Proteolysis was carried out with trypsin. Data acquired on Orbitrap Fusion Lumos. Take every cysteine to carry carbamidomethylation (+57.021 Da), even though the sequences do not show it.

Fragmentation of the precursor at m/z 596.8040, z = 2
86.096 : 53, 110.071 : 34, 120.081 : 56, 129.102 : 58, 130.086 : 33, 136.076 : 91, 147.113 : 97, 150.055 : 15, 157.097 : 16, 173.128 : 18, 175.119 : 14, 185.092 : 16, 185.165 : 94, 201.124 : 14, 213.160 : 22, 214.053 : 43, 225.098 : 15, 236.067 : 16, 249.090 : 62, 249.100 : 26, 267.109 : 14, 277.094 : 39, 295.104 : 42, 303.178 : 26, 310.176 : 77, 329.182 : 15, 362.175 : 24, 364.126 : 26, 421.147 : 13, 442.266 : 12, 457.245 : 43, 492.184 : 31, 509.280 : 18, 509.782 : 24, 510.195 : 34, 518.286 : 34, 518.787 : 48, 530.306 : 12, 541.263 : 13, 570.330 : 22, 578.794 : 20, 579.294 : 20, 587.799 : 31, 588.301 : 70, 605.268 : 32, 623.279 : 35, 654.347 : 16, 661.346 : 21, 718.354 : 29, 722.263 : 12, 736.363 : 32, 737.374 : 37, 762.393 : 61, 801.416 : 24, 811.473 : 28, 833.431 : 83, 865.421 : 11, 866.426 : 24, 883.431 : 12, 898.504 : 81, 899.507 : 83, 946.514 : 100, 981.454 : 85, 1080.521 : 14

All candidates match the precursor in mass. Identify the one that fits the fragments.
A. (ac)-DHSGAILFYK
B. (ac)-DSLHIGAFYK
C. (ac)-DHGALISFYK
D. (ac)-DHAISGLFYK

Choose A, (ac)-DHSGAILFYK. b and y ion matches: 12 for A, 6 for B, 9 for C and 10 for D.

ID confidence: very likely
Assignments:
147.113: y1
310.176: y2
457.245: y3
570.330: y4
811.473: y7
898.504: y8
518.286: y9++
295.104: b2
510.195: b5
623.279: b6
736.363: b7
883.431: b8
129.102: y1-H2O
130.086: y1-NH3
509.280: y9-H2O++
277.094: b2-H2O
364.126: b3-H2O
421.147: b4-H2O
492.184: b5-H2O
605.268: b6-H2O
718.354: b7-H2O
865.421: b8-H2O
267.109: a2
587.799: parent-H2O++
225.098: HS internal
329.182: SGAI internal
86.096: immonium L/I
110.071: immonium H
120.081: immonium F
136.076: immonium Y
899.507: y8 iso1